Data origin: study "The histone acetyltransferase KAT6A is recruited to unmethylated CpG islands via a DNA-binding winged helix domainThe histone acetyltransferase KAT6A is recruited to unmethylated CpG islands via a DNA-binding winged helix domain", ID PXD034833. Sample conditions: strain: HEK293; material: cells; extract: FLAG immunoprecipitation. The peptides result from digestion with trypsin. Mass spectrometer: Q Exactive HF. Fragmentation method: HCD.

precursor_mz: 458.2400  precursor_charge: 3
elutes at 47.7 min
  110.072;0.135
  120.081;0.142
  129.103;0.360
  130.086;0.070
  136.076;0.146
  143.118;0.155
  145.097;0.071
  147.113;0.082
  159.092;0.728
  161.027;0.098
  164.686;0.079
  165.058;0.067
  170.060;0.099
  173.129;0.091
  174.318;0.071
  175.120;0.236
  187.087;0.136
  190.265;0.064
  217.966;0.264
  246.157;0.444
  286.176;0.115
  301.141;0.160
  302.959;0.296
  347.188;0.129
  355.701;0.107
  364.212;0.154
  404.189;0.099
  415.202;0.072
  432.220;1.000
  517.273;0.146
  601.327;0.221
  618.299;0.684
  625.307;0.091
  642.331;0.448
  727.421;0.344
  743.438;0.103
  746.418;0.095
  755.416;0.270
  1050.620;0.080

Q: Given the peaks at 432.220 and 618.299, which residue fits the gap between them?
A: The residue mass of tryptophan (W) is 186.079, which matches the gap of 186.079.

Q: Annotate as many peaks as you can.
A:
y1	175.120
y2	246.157
y4	432.220
y5	618.299
y10^2	601.327
b4	415.202
b6	642.331
b7	755.416
y5-NH3^2	301.141
b6-NH3	625.307
a7	727.421
imm W	159.092

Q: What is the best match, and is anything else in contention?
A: GNSRLNIWGEAR (prob. 99%)